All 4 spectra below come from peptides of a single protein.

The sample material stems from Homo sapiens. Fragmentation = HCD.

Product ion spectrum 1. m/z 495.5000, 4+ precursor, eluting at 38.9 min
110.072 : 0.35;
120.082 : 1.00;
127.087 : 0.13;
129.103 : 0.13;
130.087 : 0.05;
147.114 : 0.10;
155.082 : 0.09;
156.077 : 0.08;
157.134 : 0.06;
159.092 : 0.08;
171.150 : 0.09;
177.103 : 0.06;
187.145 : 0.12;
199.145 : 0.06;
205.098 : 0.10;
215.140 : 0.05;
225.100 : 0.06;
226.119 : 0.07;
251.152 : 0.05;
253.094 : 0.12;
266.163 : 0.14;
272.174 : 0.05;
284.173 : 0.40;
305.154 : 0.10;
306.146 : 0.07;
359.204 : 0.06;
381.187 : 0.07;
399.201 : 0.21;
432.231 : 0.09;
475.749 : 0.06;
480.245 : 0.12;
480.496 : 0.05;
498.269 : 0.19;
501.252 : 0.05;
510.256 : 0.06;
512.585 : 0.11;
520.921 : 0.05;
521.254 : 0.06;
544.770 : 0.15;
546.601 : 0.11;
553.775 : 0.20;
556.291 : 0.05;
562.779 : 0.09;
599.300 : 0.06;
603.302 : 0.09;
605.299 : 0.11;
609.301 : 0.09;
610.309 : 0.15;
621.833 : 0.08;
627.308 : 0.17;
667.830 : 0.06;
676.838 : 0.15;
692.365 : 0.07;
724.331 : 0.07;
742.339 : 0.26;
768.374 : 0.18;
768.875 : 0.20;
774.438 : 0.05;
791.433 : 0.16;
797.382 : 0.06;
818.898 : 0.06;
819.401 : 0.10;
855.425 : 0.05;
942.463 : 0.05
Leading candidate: FGTLHVAHSSSLDEVDHK
Confidence: 0.99
Marked peaks:
| m/z | ion |
|---|---|
| 110.07 | immonium H |
| 120.08 | immonium F |
| 129.10 | y1-H2O |
| 130.09 | y1-NH3 |
| 147.11 | y1 |
| 177.10 | a2 |
| 187.15 | int(TL-CO) |
| 205.10 | b2 |
| 215.14 | int(TL) |
| 225.10 | int(HS) |
| 251.15 | int(LH) |
| 253.09 | int(DH) |
| 266.16 | y2-H2O |
| 284.17 | y2 |
| 305.15 | y5-H2O++ |
| 306.15 | b3 |
| 381.19 | y3-H2O |
| 399.20 | y3 |
| 432.23 | b8++ |
| 475.75 | b9++ |
| 498.27 | y4 |
| 510.26 | b10-H2O++ |
| 520.92 | y14+++ |
| 521.25 | y14+++ 13C |
| 553.78 | b11-H2O++ |
| 556.29 | b5 |
| 562.78 | b11++ |
| 609.30 | y5-H2O |
| 627.31 | y5 |
| 667.83 | b13-H2O++ |
| 676.84 | b13++ |
| 724.33 | y6-H2O |
| 742.34 | y6 |
| 855.43 | y7 |
| 942.46 | y8 |

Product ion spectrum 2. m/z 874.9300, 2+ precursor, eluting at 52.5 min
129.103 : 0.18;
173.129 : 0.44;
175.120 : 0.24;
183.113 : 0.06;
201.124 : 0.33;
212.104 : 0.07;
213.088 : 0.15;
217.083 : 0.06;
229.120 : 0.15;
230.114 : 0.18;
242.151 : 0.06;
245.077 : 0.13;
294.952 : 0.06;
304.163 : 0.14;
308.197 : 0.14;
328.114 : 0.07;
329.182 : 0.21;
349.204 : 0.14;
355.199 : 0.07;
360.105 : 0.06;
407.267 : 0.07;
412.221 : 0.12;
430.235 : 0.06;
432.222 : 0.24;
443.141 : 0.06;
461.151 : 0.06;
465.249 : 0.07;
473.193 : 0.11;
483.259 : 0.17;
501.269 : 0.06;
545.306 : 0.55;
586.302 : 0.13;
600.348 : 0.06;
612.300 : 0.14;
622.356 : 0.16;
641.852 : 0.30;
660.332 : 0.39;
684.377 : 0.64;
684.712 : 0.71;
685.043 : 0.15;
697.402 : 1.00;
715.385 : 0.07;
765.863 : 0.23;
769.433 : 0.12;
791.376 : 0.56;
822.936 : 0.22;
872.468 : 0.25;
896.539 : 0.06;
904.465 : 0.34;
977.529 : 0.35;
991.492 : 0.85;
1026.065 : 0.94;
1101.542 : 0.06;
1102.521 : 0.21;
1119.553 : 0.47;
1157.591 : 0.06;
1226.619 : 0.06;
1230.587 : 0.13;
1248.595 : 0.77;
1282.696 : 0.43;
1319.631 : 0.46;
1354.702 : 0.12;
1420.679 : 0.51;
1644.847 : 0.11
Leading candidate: SLQTAEQSLMDLQER
Confidence: 0.99
Marked peaks:
| m/z | ion |
|---|---|
| 173.13 | a2 |
| 175.12 | y1 |
| 183.11 | b2-H2O |
| 201.12 | b2 |
| 212.10 | int(QT-H2O) |
| 229.12 | int(DL) |
| 230.11 | int(QT) |
| 242.15 | int(LQ) |
| 304.16 | y2 |
| 329.18 | b3 |
| 412.22 | b4-H2O |
| 430.24 | b4 |
| 432.22 | y3 |
| 483.26 | b5-H2O |
| 501.27 | b5 |
| 545.31 | y4 |
| 612.30 | b6-H2O |
| 660.33 | y5 |
| 765.86 | y13-H2O++ |
| 791.38 | y6 |
| 904.47 | y7 |
| 991.49 | y8 |
| 1101.54 | y9-H2O |
| 1102.52 | y9-NH3 |
| 1119.55 | y9 |
| 1230.59 | y10-H2O |
| 1248.60 | y10 |
| 1319.63 | y11 |
| 1420.68 | y12 |

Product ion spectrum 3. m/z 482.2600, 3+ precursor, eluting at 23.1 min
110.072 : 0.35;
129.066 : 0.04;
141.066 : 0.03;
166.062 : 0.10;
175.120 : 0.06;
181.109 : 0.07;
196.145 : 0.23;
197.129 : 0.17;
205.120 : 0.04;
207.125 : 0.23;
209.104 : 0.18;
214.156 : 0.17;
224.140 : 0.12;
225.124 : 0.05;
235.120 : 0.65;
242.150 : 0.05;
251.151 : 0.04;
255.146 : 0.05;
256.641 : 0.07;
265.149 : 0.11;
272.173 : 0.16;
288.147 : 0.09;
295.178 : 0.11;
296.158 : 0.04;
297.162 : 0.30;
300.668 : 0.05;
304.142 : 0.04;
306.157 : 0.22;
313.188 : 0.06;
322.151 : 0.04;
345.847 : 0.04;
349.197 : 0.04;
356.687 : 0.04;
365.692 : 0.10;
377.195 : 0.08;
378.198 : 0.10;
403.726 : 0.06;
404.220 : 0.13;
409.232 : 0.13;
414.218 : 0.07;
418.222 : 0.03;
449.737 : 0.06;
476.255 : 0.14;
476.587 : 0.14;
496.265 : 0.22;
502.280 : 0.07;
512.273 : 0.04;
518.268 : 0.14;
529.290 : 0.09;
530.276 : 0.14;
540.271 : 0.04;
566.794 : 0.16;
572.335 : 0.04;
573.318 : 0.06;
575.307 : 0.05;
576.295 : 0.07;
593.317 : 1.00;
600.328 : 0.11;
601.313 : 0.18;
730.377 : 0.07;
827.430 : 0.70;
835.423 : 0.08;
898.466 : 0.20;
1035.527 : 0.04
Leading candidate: QLAPHAPHPSHPR
Confidence: 0.99
Marked peaks:
| m/z | ion |
|---|---|
| 110.07 | immonium H |
| 175.12 | y1 |
| 181.11 | int(HA-CO) |
| 205.12 | y3++ |
| 207.13 | int(PH-CO) |
| 209.10 | int(HA) |
| 214.16 | a2 |
| 224.14 | b2-H2O |
| 225.12 | b2-NH3 |
| 235.12 | int(PH) |
| 242.15 | b2 |
| 255.15 | y2-NH3 |
| 265.15 | b5-H2O++ |
| 272.17 | y2 |
| 295.18 | b3-H2O |
| 296.16 | b3-NH3 |
| 297.16 | y5++ |
| 300.67 | b6-H2O++ |
| 304.14 | int(HPS-H2O) |
| 306.16 | int(APH) |
| 313.19 | b3 |
| 322.15 | int(HPS) |
| 349.20 | b7-H2O++ |
| 356.69 | y6-H2O++ |
| 365.69 | y6++ |
| 377.20 | int(APHA) |
| 378.20 | y10+++ |
| 409.23 | y3 |
| 414.22 | y7++ |
| 449.74 | y8++ |
| 476.26 | prec-H2O+++ |
| 476.59 | prec-NH3+++ |
| 496.27 | y4 |
| 518.27 | y9++ |
| 529.29 | b5-H2O |
| 530.28 | b5-NH3 |
| 540.27 | int(PHAPH) |
| 566.79 | y10++ |
| 575.31 | y5-H2O |
| 576.30 | y5-NH3 |
| 593.32 | y5 |
| 600.33 | b6-H2O |
| 601.31 | b6-NH3 |
| 730.38 | y6 |
| 827.43 | y7 |
| 835.42 | b8-NH3 |
| 898.47 | y8 |
| 1035.53 | y9 |

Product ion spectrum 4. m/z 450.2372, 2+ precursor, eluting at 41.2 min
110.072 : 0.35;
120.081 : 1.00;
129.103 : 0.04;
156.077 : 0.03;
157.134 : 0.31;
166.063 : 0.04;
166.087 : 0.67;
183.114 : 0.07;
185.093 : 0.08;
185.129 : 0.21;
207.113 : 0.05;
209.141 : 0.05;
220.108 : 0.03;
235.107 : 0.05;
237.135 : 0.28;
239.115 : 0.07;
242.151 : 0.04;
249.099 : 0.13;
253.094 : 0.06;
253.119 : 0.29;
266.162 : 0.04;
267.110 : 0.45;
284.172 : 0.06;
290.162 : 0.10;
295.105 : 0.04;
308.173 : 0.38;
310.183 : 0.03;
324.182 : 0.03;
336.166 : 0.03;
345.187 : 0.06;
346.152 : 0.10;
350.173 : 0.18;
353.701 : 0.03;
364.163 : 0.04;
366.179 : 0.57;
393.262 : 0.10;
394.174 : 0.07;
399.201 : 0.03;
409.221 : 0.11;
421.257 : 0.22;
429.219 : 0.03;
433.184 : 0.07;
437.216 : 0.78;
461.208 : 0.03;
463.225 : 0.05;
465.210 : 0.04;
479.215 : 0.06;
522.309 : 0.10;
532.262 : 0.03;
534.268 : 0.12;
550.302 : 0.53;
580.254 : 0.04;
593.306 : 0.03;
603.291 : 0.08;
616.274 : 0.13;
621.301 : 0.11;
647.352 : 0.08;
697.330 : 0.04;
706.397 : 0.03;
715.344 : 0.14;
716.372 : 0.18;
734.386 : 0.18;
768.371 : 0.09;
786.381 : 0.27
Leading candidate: IAVHEPSF
Confidence: 0.99
Marked peaks:
| m/z | ion |
|---|---|
| 110.07 | immonium H |
| 120.08 | immonium F |
| 157.13 | a2 |
| 166.09 | y1 |
| 185.09 | int(PS) |
| 185.13 | b2 |
| 209.14 | int(VH-CO) |
| 235.11 | y2-H2O |
| 237.14 | int(VH) |
| 239.12 | int(HE-CO) |
| 249.10 | int(HE-H2O) |
| 253.12 | y2 |
| 267.11 | int(HE) |
| 308.17 | int(AVH) |
| 324.18 | b6++ |
| 346.15 | int(HEP-H2O) |
| 350.17 | y3 |
| 364.16 | int(HEP) |
| 366.18 | int(VHE) |
| 393.26 | a4 |
| 421.26 | b4 |
| 437.22 | int(AVHE) |
| 461.21 | y4-H2O |
| 479.22 | y4 |
| 522.31 | a5 |
| 550.30 | b5 |
| 616.27 | y5 |
| 647.35 | b6 |
| 697.33 | y6-H2O |
| 715.34 | y6 |
| 716.37 | b7-H2O |
| 734.39 | b7 |
| 768.37 | y7-H2O |
| 786.38 | y7 |

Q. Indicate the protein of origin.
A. Stromal interaction molecule 2 (STIM2, Q9P246).

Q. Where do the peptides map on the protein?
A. IAVHEPSF (171-178), SLQTAEQSLMDLQER (254-268), FGTLHVAHSSSLDEVDHK (395-412), QLAPHAPHPSHPR (530-542).

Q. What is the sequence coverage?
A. They cover 54 of 746 residues (7%).